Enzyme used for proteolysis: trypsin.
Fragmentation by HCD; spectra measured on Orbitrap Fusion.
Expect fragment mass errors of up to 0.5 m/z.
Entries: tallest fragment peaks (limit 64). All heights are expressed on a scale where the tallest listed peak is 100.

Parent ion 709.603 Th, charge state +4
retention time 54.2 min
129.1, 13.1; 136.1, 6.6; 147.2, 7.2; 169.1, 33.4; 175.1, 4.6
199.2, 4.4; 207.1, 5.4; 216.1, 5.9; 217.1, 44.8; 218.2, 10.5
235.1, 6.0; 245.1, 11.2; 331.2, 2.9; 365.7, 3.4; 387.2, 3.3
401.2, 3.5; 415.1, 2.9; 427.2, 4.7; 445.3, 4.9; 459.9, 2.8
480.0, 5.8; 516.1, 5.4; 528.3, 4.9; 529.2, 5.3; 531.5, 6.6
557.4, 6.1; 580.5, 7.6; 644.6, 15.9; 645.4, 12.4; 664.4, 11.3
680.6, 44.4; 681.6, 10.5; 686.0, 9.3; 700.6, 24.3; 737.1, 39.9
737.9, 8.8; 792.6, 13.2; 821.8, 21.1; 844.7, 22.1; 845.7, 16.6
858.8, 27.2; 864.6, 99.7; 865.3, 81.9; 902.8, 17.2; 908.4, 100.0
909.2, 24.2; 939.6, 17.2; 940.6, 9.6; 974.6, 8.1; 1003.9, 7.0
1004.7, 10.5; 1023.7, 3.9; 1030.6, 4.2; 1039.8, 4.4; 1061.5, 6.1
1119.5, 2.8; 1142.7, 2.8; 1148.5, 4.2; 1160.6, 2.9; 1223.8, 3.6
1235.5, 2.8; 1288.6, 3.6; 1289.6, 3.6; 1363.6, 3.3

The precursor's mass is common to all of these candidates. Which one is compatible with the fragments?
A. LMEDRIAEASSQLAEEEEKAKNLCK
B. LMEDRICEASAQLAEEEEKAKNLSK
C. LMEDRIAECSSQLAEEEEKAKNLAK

C (LMEDRIAECSSQLAEEEEKAKNLAK).

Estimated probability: 0.99
Annotated peaks:
147.2	y1
331.2	y3
445.3	y4
644.6	y6
1030.6	y9
516.1	y9++
580.5	y10++
1288.6	y11
680.6	y12++
737.1	y13++
844.7	y15++
939.6	y17++
1039.8	y19++
821.8	y22+++
864.6	y23+++
908.4	y24+++
245.1	b2
480.0	b8++
1061.5	b9
531.5	b9++
1148.5	b10
1235.5	b11
1363.6	b12
129.1	y1-H2O
1142.7	y10-NH3
217.1	a2
1289.6	y11 isotope